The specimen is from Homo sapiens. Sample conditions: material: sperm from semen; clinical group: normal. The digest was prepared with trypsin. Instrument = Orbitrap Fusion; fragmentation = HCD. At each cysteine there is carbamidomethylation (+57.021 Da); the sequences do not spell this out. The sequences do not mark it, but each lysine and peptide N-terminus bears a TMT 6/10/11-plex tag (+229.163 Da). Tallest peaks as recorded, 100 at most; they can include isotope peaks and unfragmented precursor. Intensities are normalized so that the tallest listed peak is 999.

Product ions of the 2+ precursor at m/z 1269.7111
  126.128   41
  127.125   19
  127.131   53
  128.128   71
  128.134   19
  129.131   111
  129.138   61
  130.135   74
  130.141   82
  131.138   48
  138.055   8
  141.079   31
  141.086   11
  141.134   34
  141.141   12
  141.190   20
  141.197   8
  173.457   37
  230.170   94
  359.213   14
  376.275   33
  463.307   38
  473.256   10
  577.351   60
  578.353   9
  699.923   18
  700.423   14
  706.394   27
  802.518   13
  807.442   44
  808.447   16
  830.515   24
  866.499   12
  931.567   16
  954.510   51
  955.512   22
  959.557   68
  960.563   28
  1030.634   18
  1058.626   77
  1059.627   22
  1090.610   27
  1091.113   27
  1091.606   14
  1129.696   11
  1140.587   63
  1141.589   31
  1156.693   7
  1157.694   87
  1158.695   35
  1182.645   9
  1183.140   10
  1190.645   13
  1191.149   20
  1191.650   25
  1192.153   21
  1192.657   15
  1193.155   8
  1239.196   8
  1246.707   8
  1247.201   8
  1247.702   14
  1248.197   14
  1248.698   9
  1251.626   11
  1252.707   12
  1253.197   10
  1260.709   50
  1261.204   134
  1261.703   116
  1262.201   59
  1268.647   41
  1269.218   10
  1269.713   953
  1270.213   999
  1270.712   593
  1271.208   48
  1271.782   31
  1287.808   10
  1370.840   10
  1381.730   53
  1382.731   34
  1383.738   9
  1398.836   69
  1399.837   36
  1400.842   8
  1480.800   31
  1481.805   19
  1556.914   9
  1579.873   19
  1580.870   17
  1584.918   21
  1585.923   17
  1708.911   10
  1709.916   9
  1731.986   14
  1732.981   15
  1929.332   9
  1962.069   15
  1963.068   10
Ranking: {"ENKEVVLQWFTENSK": "99%"}
Formula: C107[13C]12H187N24[15N]3O33
Calculated monoisotopic mass: 2537.4098 Da
Mass error: -0.9 ppm
Matched intensity: 91%
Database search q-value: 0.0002
Protein: Aminopeptidase N (ANPEP, P15144)
Species: Homo sapiens
Order not shown by the fragments: L7-Q8
Assigned peaks: 126.13 -> reporter | 127.13 -> reporter | 127.13 -> reporter | 128.13 -> reporter | 128.13 -> reporter | 129.13 -> reporter | 129.14 -> reporter | 130.14 -> reporter | 130.14 -> reporter | 131.14 -> reporter | 230.17 -> tag ion | 359.21 -> b1 | 376.28 -> y1 | 463.31 -> y2 | 473.26 -> b2 | 577.35 -> y3 | 578.35 -> y3 M+1 | 699.92 -> b8 2+ | 700.42 -> internal NKEV | 706.39 -> y4 | 802.52 -> a3 | 807.44 -> y5 | 808.45 -> y5 M+1 | 830.52 -> b3 | 866.50 -> b10 2+ | 931.57 -> a4 | 954.51 -> y6 | 955.51 -> y6 M+1 | 959.56 -> b4 | 960.56 -> b4 M+1 | 1030.63 -> a5 | 1058.63 -> b5 | 1059.63 -> b5 M+1 | 1090.61 -> y14 2+ | 1091.11 -> y14 2+ M+1 | 1091.61 -> y14 2+ M+2 | 1129.70 -> a6 | 1140.59 -> y7 | 1141.59 -> y7 M+1 | 1157.69 -> b6 | 1158.70 -> b6 M+1 | 1251.63 -> y8-NH3 | 1260.71 -> prec-H2O 2+ | 1261.20 -> prec-NH3 2+ | 1261.70 -> prec-NH3 2+ M+1 | 1262.20 -> prec-NH3 2+ M+2 | 1269.71 -> prec 2+ | 1270.21 -> prec 2+ M+1 | 1270.71 -> prec 2+ M+2 | 1271.21 -> prec 2+ M+3 | 1370.84 -> a8 | 1381.73 -> y9 | 1382.73 -> y9 M+1 | 1383.74 -> y9 M+2 | 1398.84 -> b8 | 1399.84 -> b8 M+1 | 1400.84 -> b8 M+2 | 1480.80 -> y10 | 1481.81 -> y10 M+1 | 1556.91 -> a9 | 1579.87 -> y11 | 1580.87 -> y11 M+1 | 1584.92 -> b9 | 1585.92 -> b9 M+1 | 1708.91 -> y12 | 1709.92 -> y12 M+1 | 1731.99 -> b10 | 1732.98 -> b10 M+1 | 1962.07 -> b12 | 1963.07 -> b12 M+1